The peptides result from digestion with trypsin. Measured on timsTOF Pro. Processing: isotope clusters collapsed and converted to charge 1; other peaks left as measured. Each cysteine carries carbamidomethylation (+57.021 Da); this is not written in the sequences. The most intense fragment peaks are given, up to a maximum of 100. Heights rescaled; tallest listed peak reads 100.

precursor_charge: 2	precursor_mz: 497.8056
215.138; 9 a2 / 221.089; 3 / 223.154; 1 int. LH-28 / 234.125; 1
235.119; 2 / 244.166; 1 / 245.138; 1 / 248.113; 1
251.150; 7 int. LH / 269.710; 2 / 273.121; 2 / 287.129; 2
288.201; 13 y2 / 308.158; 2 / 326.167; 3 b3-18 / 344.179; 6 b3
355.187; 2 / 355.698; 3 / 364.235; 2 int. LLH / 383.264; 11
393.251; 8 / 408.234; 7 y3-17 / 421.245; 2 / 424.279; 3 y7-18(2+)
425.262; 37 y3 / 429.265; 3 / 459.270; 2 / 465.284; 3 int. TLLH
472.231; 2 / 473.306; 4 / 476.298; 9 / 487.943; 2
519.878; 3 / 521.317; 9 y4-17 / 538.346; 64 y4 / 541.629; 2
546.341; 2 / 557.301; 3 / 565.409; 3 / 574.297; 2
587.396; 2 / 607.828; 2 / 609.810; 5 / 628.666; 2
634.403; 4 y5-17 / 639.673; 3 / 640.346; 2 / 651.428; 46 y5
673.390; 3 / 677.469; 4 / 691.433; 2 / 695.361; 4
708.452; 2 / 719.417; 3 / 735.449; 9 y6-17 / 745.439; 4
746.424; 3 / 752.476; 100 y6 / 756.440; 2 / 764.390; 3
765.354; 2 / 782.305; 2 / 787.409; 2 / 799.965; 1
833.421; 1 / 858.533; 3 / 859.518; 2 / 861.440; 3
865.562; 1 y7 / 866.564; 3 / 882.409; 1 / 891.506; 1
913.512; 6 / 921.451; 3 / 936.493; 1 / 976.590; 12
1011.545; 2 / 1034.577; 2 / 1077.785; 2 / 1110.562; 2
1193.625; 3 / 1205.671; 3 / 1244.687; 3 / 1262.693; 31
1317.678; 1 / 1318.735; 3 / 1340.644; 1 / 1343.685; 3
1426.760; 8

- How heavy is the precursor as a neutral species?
  993.597 Da, i.e. (m/z − 1.00728) × 2.

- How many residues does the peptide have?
  8 residues.

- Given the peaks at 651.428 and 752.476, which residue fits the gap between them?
  The step is 101.048; threonine (T) has residue mass 101.048 and matches it.

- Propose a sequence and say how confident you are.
  ELTLLHLR
How sure: very high

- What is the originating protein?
  Heat shock protein 75 kDa, mitochondrial (Trap1, Q9CQN1), residues 535 to 542.